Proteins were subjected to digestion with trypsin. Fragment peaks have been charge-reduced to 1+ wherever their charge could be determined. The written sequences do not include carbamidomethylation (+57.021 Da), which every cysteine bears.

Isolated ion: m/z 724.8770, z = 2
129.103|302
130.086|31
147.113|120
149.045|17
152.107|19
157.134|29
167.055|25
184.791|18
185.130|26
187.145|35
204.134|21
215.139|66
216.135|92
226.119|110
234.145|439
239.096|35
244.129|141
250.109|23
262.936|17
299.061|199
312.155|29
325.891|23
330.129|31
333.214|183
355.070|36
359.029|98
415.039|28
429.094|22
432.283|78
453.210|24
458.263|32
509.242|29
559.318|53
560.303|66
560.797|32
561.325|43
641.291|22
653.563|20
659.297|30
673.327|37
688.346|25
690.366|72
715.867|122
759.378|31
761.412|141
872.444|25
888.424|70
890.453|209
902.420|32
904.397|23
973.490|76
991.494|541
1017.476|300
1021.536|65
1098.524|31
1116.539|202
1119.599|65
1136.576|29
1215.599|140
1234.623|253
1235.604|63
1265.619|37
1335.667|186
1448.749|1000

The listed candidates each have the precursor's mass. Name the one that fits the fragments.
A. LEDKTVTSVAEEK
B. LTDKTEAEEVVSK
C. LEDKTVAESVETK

(B)
Matched b and y ions: 2 for A, 23 for B and 3 for C.

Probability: 99%
Annotated peaks: 1448.749 prec, 991.494 y(9), 234.145 y(2), 129.103 y(1)-H2O, 1017.476 b(9), 1234.623 y(11), 890.453 y(8), 1116.539 b(10), 1335.667 y(12), 333.214 y(3), 761.412 y(7), 244.129 internal DK, 1215.599 b(11), 715.867 prec-H2O 2+, 147.113 y(1), 216.135 y(2)-H2O, 432.283 y(4), 973.490 y(9)-H2O, 690.366 y(6), 888.424 b(8), 560.303 y(10) 2+, 215.139 b(2), 1119.599 y(10), 559.318 b(5), 561.325 y(5), 673.327 y(6)-NH3, 187.145 a(2), 458.263 b(4), 1098.524 b(10)-H2O, 130.086 y(1)-NH3, 759.378 b(7), 330.129 internal EAE, 312.155 b(3)-H2O, 509.242 b(9) 2+, 688.346 b(6), 872.444 y(8)-H2O